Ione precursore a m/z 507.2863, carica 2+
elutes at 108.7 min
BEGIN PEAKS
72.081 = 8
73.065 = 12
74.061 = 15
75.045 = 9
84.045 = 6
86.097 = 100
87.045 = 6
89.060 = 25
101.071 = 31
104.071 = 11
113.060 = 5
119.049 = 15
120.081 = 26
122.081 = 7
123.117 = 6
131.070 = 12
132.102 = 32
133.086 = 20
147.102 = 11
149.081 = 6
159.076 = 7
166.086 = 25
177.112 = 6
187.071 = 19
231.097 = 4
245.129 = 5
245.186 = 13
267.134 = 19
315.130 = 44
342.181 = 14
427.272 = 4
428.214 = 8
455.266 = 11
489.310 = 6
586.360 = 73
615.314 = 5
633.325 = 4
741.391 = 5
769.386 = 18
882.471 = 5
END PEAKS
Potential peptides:
1) GEQLPPFLL (99%)
Molecular formula: C49H76N10O13
Error: -1.3 ppm
Matched intensity: 64%
Backbone bonds with an ion: 6 of 8
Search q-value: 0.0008
From protein: (E3-independent) E2 ubiquitin-conjugating enzyme (UBE2O, Q9C0C9)
Neutral mass: 1012.558 Da
Residues whose order the peaks leave open: G1-E2, P6-F7
Peak labels: 86.097: imm L/I | 586.360: y5 | 315.130: b3 | 132.102: y1 | 101.071: imm Q | 120.081: imm F | 187.071: b2 | 769.386: b7 | 342.181: internal PPF | 245.186: y2 | 455.266: internal LPPF | 428.214: b4 | 159.076: a2 | 84.045: imm E-H2O | 489.310: y4 | 245.129: internal PF | 882.471: b8 | 741.391: a7

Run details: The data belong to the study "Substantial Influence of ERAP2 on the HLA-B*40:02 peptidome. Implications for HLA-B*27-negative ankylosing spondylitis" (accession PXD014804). Sample: Homo sapiens. HLA class I peptides immunopurified from 1x10^9 cells with W6/32 antibody, eluted with 1% TFA, 5 kDa filtered; Reprosil C18-Aqua capillary column, 180 min 7-40% acetonitrile gradient, Q Exactive Plus data-dependent MS/MS. Sample conditions: strain: HMy2.C1R transfected with HLA-B*40:02; material: B lymphoblastoid cells; extract: HLA class I-bound peptides (W6/32 immunoaffinity, acid elution). Measurement was carried out with no protease digestion. MS2 fragmentation method: HCD.